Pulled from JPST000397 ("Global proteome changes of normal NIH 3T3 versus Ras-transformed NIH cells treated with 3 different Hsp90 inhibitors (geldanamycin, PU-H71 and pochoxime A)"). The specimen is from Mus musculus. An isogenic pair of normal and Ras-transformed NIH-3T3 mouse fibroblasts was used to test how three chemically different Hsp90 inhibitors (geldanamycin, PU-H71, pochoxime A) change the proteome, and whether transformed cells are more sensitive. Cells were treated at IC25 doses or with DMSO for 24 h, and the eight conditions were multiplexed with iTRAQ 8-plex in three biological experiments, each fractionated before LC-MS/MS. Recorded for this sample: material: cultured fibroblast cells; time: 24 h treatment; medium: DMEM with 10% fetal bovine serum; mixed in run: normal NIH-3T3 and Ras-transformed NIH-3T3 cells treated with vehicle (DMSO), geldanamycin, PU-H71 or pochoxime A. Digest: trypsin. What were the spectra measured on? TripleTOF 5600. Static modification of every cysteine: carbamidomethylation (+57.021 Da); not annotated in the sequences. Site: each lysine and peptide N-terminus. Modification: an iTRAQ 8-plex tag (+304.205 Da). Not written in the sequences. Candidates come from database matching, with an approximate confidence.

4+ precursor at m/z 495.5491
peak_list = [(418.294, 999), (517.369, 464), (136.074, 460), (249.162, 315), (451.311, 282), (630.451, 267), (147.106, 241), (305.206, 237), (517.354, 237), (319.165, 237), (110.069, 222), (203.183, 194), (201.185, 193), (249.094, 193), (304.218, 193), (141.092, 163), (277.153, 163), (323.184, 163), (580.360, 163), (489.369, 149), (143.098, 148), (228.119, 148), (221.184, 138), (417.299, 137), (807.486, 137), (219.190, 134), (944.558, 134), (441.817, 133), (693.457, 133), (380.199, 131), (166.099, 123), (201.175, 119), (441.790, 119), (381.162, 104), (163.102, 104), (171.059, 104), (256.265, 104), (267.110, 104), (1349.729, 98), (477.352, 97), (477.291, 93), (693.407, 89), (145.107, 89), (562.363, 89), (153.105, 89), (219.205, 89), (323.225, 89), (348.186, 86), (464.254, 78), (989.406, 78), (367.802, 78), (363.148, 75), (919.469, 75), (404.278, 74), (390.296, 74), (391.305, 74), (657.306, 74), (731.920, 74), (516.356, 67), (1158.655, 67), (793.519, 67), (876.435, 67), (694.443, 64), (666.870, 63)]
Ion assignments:
  451.311 y1+
  580.360 y2+
  693.457 y3+
  807.486 y4+
  944.558 y5+
  1349.729 y8+
  731.920 y9++
  418.294 b1+
  517.369 b2+
  630.451 b3+
  793.519 b4+
  666.870 y8-NH3++
  390.296 a1+
  489.369 a2+
  110.069 imm. H
  136.074 imm. Y
Top hit: LVLYLEHNLEK [99%]
Monoisotopic mass: 1978.1713 Da
Error: -2.0 ppm
From protein: Prosaposin (Psap, Q61207)
Measured neutral mass: 1978.167 Da